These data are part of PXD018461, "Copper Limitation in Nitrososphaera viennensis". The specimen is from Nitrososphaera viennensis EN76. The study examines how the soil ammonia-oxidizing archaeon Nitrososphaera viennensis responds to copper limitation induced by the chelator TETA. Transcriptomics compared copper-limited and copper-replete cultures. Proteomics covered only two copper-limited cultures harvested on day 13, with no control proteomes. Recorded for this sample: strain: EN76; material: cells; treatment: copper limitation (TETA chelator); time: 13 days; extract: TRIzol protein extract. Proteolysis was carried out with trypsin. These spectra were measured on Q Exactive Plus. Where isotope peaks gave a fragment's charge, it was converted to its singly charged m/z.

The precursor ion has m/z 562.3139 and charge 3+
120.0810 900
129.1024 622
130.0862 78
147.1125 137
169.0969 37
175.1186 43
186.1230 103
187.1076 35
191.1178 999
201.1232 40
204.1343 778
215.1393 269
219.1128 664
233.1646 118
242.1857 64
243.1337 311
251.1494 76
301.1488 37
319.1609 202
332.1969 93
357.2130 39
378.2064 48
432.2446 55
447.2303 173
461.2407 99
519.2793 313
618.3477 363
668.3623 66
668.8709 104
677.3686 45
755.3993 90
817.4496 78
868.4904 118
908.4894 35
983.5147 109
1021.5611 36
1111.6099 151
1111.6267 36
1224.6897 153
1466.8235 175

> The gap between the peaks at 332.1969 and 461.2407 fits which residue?
Gap of 129.0438 observed, consistent with residue mass 129.0426 for glutamate (E).

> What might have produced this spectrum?
1. AFLEIKDLHVSIDGK 99%

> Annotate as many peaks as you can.
120.0810 [immonium F]; 129.1024 [y1-H2O]; 130.0862 [y1-NH3]; 147.1125 [y1]; 186.1230 [y2-H2O]; 187.1076 [y2-NH3]; 191.1178 [a2]; 201.1232 [internal-SI]; 204.1343 [y2]; 215.1393 [internal-LE-CO]; 219.1128 [b2]; 242.1857 [internal-IK]; 243.1337 [internal-LE]; 251.1494 [internal-LH]; 301.1488 [y3-H2O]; 319.1609 [y3]; 332.1969 [b3]; 357.2130 [internal-IKD]; 378.2064 [y7(2+)]; 432.2446 [y4]; 461.2407 [b4]; 519.2793 [y5]; 618.3477 [y6]; 668.3623 [y12-H2O(2+)]; 677.3686 [y12(2+)]; 755.3993 [y7]; 817.4496 [b7]; 868.4904 [y8]; 983.5147 [y9]; 1111.6099 [y10]; 1224.6897 [y11]; 1466.8235 [y13]

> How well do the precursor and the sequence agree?
Calculation gives m/z 562.3138, hence an error of +0.2 ppm.

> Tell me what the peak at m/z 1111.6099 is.
m/z 1111.6099 is identified as y10, representing the last 10 residues (KDLHVSIDGK), charge 1+.

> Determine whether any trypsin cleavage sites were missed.
n = 1; after K6.

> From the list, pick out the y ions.
y1, y2, y3, y4, y5, y6, y7, y8, y9, y10, y11, y12 and y13.